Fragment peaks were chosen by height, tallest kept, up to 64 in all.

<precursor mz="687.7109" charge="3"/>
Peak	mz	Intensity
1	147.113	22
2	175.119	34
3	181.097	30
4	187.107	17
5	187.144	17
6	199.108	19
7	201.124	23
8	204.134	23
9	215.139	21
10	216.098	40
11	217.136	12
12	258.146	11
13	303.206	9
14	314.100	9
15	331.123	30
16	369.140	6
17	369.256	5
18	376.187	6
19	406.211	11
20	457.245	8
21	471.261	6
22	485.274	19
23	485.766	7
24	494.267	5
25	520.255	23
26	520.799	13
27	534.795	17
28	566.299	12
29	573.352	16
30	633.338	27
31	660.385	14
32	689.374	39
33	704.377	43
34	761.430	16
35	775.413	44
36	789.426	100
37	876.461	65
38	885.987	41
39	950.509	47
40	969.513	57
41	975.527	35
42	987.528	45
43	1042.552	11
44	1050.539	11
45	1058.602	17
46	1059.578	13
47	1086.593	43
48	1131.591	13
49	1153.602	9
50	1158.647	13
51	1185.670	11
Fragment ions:
ion	m/z
y1	147.113
y2	204.134
y3	303.206
y4	406.211
y5	520.255
y6	633.338
y7	704.377
y8	775.413
y9	876.461
y10	975.527
b5	573.352
b6	660.385
b7	789.426
b9	987.528
b9++	494.267
b10	1086.593
b11	1185.670
y2-NH3	187.107
b9-H2O	969.513
b10-H2O++	534.795
a7	761.430
a10	1058.602
int PT-H2O	181.097
int PT	199.108
int TV	201.124
Candidate: RVLGFSEPTVVTAALNCVGK
Chance of being right: 99%
Molecular formula: C91H153N25O27S
Matched intensity: 62%
Backbone bonds with an ion: 14 of 19
Source protein: U4/U6 small nuclear ribonucleoprotein Prp3 (Prpf3, Q922U1)
Position in protein: 21-40
Species: Mus musculus
Measured neutral mass: 2060.111 Da

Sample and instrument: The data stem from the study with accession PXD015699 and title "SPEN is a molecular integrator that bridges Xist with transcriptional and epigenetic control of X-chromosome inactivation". Species: Mus musculus. Recorded for this sample: material: nuclear extract; extract: GFP-trap immunoprecipitate. Protease: trypsin. Instrument: Q Exactive HF-X (fragmentation by HCD).